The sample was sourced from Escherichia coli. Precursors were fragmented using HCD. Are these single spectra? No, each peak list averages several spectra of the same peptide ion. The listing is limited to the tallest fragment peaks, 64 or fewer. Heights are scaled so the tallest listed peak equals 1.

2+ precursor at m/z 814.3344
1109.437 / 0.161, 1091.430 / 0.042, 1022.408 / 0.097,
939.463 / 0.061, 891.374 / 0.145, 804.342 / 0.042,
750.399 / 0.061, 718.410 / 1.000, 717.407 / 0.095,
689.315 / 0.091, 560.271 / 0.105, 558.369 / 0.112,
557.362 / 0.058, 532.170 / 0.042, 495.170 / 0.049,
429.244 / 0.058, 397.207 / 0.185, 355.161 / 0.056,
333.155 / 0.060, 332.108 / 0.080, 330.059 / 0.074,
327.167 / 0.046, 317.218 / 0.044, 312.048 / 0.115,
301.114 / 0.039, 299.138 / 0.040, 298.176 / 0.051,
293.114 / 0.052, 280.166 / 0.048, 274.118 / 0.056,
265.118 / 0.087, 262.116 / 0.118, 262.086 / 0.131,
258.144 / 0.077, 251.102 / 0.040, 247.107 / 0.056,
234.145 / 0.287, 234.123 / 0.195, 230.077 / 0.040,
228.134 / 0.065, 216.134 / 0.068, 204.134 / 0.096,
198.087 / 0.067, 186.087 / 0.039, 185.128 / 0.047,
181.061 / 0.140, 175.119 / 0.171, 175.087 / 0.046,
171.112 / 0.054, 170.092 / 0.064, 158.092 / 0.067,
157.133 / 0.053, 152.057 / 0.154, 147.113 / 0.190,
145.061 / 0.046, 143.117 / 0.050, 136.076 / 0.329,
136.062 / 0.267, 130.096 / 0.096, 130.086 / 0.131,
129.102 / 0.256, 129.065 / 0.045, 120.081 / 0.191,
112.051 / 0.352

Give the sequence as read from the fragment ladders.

The precursor ion at m/z 814.3344 carries charge 2+, so its neutral mass is 1626.654 Da.

y ions in order from the C-terminus, measured from water plus a proton (19.018):
y1 147.113: +128.095 = K
y2 234.145: +87.032 = S
y3 397.207: +163.062 = Y
y4 560.271: +163.064 = Y
y5 689.315: +129.044 = E
y6 804.342: +115.027 = D
y7 891.374: +87.032 = S
y8 1022.408: +131.034 = M
y9 1109.437: +87.029 = S
From the final y ion to the whole peptide (MH+): 518.22 = a stretch of undetermined residues

b series, N-terminal residue first, counted from a proton (1.007):
b2 145.061: +144.054 = tentatively G + S, order unknown
b3 258.144: +113.083 = L/I

The complement of y 1109.437 lies 261.09 from b 258.144: tentatively M(+15.99) + N, order unknown

Together the steps give [144.054 Da]L[261.09 Da]SMSDEYYSK, with each open stretch written as its mass. L stands for leucine or isoleucine, which have the same mass.

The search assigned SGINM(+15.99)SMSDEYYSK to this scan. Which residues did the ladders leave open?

144.054 Da is SG, whose residues add up to 144.053.
261.09 Da is NM(+15.99), whose residues add up to 261.078.
Peptide mass: 1626.654 Da (calculated).

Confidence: 0.99
What each peak is: y1-H2O 129.102, y1-NH3 130.086, Imm-Y 136.076, b2 145.061, y1 147.113, y2-H2O 216.134, y2 234.145, b3 258.144, internal SDE 332.108, b4-NH3 355.161, y3 397.207, internal SDEY 495.170, y4 560.271, y5 689.315, y6 804.342, y7 891.374, y8 1022.408, y9-H2O 1091.430, y9 1109.437